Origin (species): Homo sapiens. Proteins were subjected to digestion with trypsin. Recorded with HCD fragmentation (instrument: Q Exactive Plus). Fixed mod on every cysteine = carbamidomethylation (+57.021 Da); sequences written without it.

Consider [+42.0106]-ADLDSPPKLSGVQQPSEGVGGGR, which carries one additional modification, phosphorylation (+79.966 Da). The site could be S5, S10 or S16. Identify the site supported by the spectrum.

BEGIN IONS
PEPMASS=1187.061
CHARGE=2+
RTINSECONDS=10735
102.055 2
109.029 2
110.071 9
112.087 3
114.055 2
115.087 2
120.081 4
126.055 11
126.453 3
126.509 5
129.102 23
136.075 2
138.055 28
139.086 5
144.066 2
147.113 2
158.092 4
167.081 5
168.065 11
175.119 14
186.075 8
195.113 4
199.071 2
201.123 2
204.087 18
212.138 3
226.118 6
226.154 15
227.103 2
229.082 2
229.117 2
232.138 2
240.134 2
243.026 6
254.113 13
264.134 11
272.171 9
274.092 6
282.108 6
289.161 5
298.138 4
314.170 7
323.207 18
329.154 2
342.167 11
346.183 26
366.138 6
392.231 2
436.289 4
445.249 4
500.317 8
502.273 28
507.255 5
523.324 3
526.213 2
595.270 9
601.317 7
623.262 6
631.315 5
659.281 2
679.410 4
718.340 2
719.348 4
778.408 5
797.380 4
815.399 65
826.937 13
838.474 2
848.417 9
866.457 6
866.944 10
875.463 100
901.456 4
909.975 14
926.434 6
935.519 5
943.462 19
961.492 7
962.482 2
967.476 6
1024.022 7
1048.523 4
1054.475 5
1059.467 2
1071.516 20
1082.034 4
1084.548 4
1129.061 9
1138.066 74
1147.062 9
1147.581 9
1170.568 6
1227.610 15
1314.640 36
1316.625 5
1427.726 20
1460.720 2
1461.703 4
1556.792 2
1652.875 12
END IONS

The location is S5: [+42.0106]-ADLDS[+79.9663]PPKLSGVQQPSEGVGGGR. y18++ at 875.463, y14 at 1314.640 and y15 at 1427.726 can be matched with the modification on S5, but not with it on S10. On the basis of y9 at 815.399, y18++ at 875.463 and y14 at 1314.640, the site that fits is S5, not S16.

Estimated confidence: very strong, 99%
Fragment assignments: 102.06 [imm E], 112.09 [imm R-NH3], 114.06 [b1], 158.09 [y1-NH3], 175.12 [y1], 195.11 [internal-PP], 201.12 [internal-LS], 226.12 [internal-QP], 226.15 [internal-PK], 229.08 [b2], 229.12 [internal-DL], 232.14 [y2], 289.16 [y3], 314.17 [a3], 323.21 [internal-PPK], 329.15 [y4-NH3], 342.17 [b3], 346.18 [y4], 436.29 [internal-PPKL], 445.25 [y5], 502.27 [y6], 523.32 [internal-PPKLS], 526.21 [b5-H3PO4], 623.26 [b6-H3PO4], 631.32 [y7], 718.34 [y8], 778.41 [y16++], 797.38 [y9-H2O], 815.40 [y9], 826.94 [y17++], 848.42 [b8-H3PO4], 866.46 [y18-H2O++], 866.94 [y18-NH3++], 875.46 [y18++], 909.98 [y19-H3PO4++], 926.43 [y10-NH3], 943.46 [y10], 961.49 [b9-H3PO4], 967.48 [y20-H3PO4++], 1024.02 [y21-H3PO4++], 1048.52 [b10-H3PO4], 1054.48 [y11-NH3], 1059.47 [b9], 1071.52 [y11], 1138.07 [p-H3PO4++], 1170.57 [y12], 1227.61 [y13], 1314.64 [y14], 1427.73 [y15], 1460.72 [b14-H3PO4], 1652.88 [y17]